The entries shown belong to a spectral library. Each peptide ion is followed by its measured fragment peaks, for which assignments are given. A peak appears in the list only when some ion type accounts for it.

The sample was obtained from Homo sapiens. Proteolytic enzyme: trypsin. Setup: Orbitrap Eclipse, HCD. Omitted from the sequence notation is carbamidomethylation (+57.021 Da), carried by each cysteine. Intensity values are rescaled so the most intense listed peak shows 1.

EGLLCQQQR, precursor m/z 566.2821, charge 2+
175.1194=0.23 y1
187.0717=0.31 b2
300.1536=0.22 b3
431.2380=0.18 y3
559.2933=0.29 y4
702.2994=0.11 y5-17
719.3239=1.00 y5
832.4116=0.58 y6
Posterior probability: 99%